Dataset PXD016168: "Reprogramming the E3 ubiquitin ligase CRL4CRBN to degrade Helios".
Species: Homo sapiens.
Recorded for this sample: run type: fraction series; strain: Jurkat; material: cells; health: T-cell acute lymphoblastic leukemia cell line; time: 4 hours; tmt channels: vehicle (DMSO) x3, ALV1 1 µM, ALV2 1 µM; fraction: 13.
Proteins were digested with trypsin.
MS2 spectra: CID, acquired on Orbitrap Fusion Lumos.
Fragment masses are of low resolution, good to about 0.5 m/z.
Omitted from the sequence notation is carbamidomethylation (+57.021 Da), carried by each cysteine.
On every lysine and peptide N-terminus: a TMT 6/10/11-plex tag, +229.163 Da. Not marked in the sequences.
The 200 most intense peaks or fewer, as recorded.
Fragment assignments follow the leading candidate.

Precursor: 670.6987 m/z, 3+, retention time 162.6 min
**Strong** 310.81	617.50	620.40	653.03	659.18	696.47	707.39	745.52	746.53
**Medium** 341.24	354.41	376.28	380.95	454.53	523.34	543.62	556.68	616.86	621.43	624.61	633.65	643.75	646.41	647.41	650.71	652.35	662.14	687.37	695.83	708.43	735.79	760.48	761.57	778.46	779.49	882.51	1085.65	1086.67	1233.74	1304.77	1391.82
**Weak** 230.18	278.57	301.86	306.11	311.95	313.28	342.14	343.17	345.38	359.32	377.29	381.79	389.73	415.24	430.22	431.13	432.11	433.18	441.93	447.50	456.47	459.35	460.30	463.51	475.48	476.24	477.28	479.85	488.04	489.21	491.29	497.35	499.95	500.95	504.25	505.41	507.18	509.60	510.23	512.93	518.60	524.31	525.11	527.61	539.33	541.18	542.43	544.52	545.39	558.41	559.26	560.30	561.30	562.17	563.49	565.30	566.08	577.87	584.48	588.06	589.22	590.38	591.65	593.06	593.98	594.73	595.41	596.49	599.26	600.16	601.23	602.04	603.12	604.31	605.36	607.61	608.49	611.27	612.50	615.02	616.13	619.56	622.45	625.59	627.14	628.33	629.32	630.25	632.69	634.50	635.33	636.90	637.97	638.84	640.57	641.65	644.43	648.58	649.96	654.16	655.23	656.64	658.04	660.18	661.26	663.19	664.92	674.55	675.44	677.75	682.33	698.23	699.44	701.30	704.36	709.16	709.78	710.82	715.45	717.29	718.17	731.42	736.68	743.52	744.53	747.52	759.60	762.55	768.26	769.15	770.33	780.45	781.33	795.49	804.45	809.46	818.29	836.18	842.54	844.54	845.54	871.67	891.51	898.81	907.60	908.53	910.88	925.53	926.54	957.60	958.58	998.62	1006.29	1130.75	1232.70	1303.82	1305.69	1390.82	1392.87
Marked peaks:
y3²⁺ 310.81
y4²⁺ 354.41
y1 376.28
y1+i 377.29
b2 430.22
y2 523.34
b8²⁺ 543.62
b3 561.30
b9²⁺ 616.86
y3 620.40
y3+i 621.43
y9²⁺ 633.65
a4 646.41
b10²⁺ 652.35
b11²⁺ 695.83
y4 707.39
y4+i 708.43
b12²⁺ 744.53
b5 745.52
y5-H2O 760.48
y5 778.46
y5+i 779.49
y6 925.53
b7 957.60
b8 1085.65
b9 1232.70
b11 1390.82
Sequences that fit: {"ISMLAPDQFASPM[Oxidation]K": "almost certain"}
Modifications: oxidation on M13; Elemental formula: C84[13C]8H150N18[15N]2O25S2; Calculated mass: 2009.0732 Da; Mass error: +0.6 ppm; Explained intensity: 37%; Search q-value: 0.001; Source protein: Sister chromatid cohesion protein PDS5 homolog A (PDS5A, Q29RF7); Organism: Homo sapiens; Termini: one end was not made by the enzyme